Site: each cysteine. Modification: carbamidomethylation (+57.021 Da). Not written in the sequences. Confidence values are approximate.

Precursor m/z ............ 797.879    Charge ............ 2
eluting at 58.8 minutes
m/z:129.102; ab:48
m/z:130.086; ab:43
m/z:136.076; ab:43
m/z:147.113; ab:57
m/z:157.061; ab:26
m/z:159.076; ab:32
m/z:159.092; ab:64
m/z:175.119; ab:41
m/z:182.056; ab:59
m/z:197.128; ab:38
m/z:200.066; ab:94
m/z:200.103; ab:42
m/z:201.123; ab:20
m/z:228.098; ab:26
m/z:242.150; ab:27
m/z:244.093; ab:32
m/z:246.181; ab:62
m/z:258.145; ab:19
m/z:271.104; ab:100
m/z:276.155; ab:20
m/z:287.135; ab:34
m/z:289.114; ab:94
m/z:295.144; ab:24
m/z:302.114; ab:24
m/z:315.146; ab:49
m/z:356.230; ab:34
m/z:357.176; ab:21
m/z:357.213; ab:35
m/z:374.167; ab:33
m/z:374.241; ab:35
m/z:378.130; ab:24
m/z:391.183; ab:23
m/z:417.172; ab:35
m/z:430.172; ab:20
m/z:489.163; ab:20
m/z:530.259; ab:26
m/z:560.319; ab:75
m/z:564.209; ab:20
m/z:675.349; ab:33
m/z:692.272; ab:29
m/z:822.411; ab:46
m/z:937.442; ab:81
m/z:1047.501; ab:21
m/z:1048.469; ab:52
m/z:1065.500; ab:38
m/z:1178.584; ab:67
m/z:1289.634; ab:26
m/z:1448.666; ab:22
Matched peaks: 147.11 y1 +K; 246.18 y2 +V; 374.24 y3 +Q; 560.32 y4 +W; 675.35 y5 +D; 822.41 y6 +F; 937.44 y7 +D; 1065.50 y8 +Q; 1178.58 y9 +L; 289.11 b3 +[Carbamyl]-SSA; 417.17 b4 +Q; 530.26 b5 +L; 129.10 y1-H2O; 130.09 y1-NH3; 356.23 y3-H2O; 357.21 y3-NH3; 1048.47 y8-NH3; 200.07 b2-H2O; 271.10 b3-H2O; 159.08 internal SA; 200.10 internal AQ; 242.15 internal QL; 244.09 internal QD; 287.14 internal SAQ; 302.11 internal DW; 315.15 internal WQ; 357.18 internal LQD; 378.13 internal DFD; 430.17 internal DWQ; 564.21 internal DFDW; 159.09 imm. W
Call: [Carbamyl]-SSAQLQDFDWQVK 0.99
Mods: carbamylation on the N-terminus | Formula: C70H103N19O24 | Theoretical neutral mass: 1593.7423 Da | Explained intensity: 75% | Taxon: Homo sapiens

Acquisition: The biological source of the sample is Homo sapiens. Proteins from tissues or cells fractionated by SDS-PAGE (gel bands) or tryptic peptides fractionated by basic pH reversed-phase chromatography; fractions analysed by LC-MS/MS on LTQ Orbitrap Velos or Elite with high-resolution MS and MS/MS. Experimental condition: clinical group: histologically normal; time: adult; material: monocytes; extract: basic reversed-phase peptide fractionation; method: basic reversed-phase fractionation, LTQ Orbitrap Elite; fraction: 08. Precursor fragmentation: HCD.